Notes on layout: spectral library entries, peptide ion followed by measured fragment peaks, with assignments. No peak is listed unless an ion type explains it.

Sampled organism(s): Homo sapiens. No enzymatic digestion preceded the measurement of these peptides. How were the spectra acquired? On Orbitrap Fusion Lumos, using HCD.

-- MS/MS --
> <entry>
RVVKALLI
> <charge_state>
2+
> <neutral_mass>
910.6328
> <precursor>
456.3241
m/z | Rel. Int. | annotation
----- | ----- | -----
132.102 | 997 | y1
227.175 | 1039 | y2-H2O
245.186 | 4160 | y2
268.687 | 3166 | b5-H2O 2+
277.692 | 675 | b5 2+
327.250 | 419 | a3
334.234 | 5446 | b6 2+
355.244 | 1699 | b3
381.771 | 436 | b7-H2O 2+
390.776 | 2937 | b7 2+
426.308 | 917 | internal KALL
483.340 | 3960 | b4
526.382 | 898 | a5
536.367 | 846 | b5-H2O
554.378 | 4459 | b5
639.467 | 4427 | a6
667.462 | 10000 | b6
752.551 | 872 | a7
780.546 | 2129 | b7
Posterior probability: 90%

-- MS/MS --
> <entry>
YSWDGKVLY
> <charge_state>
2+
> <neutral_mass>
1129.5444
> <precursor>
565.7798
m/z | Rel. Int. | annotation
----- | ----- | -----
136.076 | 10000 | immonium Y
159.092 | 3284 | immonium W
182.081 | 3105 | y1
186.124 | 726 | internal GK
223.108 | 4985 | a2
251.103 | 2352 | b2
274.119 | 634 | internal SW
277.154 | 576 | y2-H2O
295.165 | 951 | y2
301.151 | 829 | internal DGK
398.275 | 629 | internal GKVL
400.219 | 1361 | internal DGKV
432.219 | 2312 | y7-NH3 2+
487.231 | 999 | internal WDGK
579.350 | 1526 | y5
694.378 | 2410 | y6
737.327 | 544 | b6
818.381 | 572 | b7-H2O
836.394 | 1932 | b7
880.457 | 2817 | y7
949.479 | 1270 | b8
967.489 | 2173 | y8
Posterior probability: 99%

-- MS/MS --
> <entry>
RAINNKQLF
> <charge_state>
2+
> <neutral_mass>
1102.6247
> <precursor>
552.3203
m/z | Rel. Int. | annotation
----- | ----- | -----
120.081 | 3002 | immonium F
166.087 | 2237 | y1
279.170 | 2053 | y2
404.233 | 7150 | b7-H2O 2+
404.726 | 4676 | b7-NH3 2+
413.238 | 6211 | b7 2+
461.269 | 2160 | b8-NH3 2+
469.781 | 4742 | b8 2+
543.808 | 2295 | p-NH3 2+
569.315 | 3812 | b5
697.413 | 10000 | b6
825.477 | 3221 | b7
Posterior probability: 98%